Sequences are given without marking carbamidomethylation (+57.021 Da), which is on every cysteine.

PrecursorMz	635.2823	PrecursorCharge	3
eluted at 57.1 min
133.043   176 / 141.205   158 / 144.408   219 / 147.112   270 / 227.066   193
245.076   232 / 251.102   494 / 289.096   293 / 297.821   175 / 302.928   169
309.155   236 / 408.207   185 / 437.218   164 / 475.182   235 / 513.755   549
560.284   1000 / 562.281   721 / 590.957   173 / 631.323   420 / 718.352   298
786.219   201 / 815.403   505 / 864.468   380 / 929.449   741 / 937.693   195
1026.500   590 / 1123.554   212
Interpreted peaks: 147.112: y1, 560.284: y5, 631.323: y6, 718.352: y7, 815.403: y8, 408.207: y8++, 929.449: y10, 1026.500: y11, 513.755: y11++, 1123.554: y12, 562.281: y12++, 245.076: b2, 227.066: b2-H2O, 475.182: b4-H2O, 289.096: internal CQ, 309.155: internal PPGG, 133.043: immonium C(cam)
Call: EDFTCQPPGGPSAPCGVK
Match probability: 0.99
Lower-ranked matches: none close
Mods: only the fixed ones | Elemental formula: C80H122N22O28S2 | Theoretical neutral mass: 1902.8240 Da | Backbone bonds with an ion: 9 of 17 | From protein: Arsenite methyltransferase (AS3MT, A0A671TWS0)

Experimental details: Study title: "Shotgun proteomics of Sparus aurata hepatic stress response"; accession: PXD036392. The material is from Sparus aurata. Experimental condition: material: liver; trial: net handling; time: 45 days. Protein cleavage by trypsin. Recorded on Q Exactive.